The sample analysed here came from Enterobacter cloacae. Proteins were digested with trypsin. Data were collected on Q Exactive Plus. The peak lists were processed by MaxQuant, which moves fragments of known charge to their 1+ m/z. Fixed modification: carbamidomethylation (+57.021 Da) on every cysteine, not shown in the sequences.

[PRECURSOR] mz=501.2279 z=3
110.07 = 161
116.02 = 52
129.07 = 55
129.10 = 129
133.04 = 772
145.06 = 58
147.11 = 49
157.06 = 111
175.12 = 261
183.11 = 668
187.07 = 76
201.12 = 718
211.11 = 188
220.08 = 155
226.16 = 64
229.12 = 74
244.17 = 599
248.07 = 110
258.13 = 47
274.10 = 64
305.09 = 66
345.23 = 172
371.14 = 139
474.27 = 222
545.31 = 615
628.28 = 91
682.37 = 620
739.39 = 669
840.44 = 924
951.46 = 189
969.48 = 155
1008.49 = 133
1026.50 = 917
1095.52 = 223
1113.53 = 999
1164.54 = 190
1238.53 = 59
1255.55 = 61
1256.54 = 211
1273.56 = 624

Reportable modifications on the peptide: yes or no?
Modifications to report: none.

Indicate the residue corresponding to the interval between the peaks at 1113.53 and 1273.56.
The match is cysteine (C) with carbamidomethylation: gap 160.03, residue mass 160.03.

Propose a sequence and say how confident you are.
EVCSGETGHAEAVR (near certain)

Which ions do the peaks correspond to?
immonium H 110.07, immonium C(cam) 133.04, SG internal 145.06, y1 175.12, GE internal 187.07, a2 201.12, b2-H2O 211.11, CS-CO internal 220.08, b2 229.12, CS internal 248.07, SGE internal 274.10, CSG internal 305.09, y3 345.23, b3-H2O 371.14, y4 474.27, y5 545.31, y12-H2O++ 628.28, y6 682.37, y7 739.39, y8 840.44, y9-H2O 951.46, y9 969.48, y10-H2O 1008.49, y10 1026.50, y11-H2O 1095.52, y11 1113.53, y12-H2O 1255.55, y12-NH3 1256.54, y12 1273.56

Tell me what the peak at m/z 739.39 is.
m/z 739.39: y7, the last 7 residues (GHAEAVR), charge 1+.

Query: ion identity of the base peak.
The peak at m/z 1113.53 is y11: the last 11 residues (SGETGHAEAVR), charge 1+.